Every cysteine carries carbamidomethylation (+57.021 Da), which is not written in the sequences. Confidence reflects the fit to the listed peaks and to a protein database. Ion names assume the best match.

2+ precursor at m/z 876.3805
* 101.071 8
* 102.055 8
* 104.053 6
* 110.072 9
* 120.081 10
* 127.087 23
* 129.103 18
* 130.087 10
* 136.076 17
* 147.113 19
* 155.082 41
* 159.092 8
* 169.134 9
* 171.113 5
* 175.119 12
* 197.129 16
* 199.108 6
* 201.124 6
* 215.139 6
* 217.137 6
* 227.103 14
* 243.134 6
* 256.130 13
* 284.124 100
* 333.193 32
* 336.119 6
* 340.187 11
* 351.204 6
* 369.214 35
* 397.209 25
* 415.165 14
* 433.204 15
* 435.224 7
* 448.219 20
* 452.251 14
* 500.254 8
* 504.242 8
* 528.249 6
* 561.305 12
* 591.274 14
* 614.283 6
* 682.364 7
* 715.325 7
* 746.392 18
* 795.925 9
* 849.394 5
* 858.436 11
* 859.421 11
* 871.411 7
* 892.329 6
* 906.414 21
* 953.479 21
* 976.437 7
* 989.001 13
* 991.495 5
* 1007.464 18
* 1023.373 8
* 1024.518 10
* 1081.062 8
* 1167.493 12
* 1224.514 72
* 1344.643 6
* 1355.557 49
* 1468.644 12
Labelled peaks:
* 147.113 = y1 +K
* 333.193 = y2 +W
* 448.219 = y3 +D
* 561.305 = y4 +I
* 849.394 = y6 +CQ
* 906.414 = y7 +G
* 1007.464 = y8 +T
* 1167.493 = y9 +C
* 1224.514 = y10 +G
* 1355.557 = y11 +M
* 1468.644 = y12 +I
* 155.082 = b2 +GP
* 284.124 = b3 +E
* 397.209 = b4 +I
* 528.249 = b5 +M
* 129.103 = y1-H2O
* 130.087 = y1-NH3
* 127.087 = a2
* 256.130 = a3
* 369.214 = a4
* 500.254 = a5
* 199.108 = internal PE-CO
* 215.139 = internal EI-CO
* 227.103 = internal PE
* 243.134 = internal EI
* 340.187 = internal PEI
* 101.071 = Q immonium
* 102.055 = E immonium
* 104.053 = M immonium
* 159.092 = W immonium
Leading candidate: GPEIMGCTGCQIDWK
Probability: 0.99
Not ruled out: none in contention
Precursor error: -0.7 ppm | Protein: Nucleosome assembly protein 1-like 1 (NAP1L1, P55209) | Species: Homo sapiens | Precursor neutral mass: 1750.746 Da | Stretches of unproven order: G1-P2, C10-Q11

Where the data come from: Sampled organism(s): Homo sapiens. MS/MS fragmentation: HCD.